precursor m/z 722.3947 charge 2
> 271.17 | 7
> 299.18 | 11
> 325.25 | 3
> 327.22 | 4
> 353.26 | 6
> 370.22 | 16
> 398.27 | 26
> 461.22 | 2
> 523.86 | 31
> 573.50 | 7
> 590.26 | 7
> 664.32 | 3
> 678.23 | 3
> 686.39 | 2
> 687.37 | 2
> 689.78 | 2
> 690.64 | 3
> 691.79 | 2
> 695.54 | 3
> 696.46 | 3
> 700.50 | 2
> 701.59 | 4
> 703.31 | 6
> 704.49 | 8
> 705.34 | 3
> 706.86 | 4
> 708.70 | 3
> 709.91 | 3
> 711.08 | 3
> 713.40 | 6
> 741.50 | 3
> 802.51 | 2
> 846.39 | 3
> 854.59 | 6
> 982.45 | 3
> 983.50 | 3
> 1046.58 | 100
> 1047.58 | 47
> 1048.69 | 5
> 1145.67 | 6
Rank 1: AGGLVPM(+15.99)VIEQSAR, 0.99
Molecular formula: C61H106N18O20S; Monoisotopic mass: 1442.7551 Da; Mass error: +13.6 ppm; Explained intensity: 77%; Specificity: one end was not made by the enzyme; Order not fixed by the main ion series: A1-L4, P6-M7, Q11-R14
Annotation: 461.22 is y4+ | 590.26 is y5+ | 703.31 is y6+ | 802.51 is y7+ | 1046.58 is y9+ | 523.86 is y9++ | 1145.67 is y10+ | 573.50 is y10++ | 299.18 is b4+ | 398.27 is b5+ | 741.50 is b8+ | 854.59 is b9+ | 983.50 is b10+ | 686.39 is y6-NH3+ | 271.17 is a4+ | 370.22 is a5+ | 1047.58 is y9+ 13C

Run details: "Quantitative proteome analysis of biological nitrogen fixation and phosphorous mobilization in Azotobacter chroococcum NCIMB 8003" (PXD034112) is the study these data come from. Recorded for this sample: organism: Azotobacter chroococcum; strain: NCIMB 8003; material: cells. Digestion was done with trypsin. Acquisition: CID on Orbitrap Fusion. MS2 resolution: low (0.5 m/z tolerance).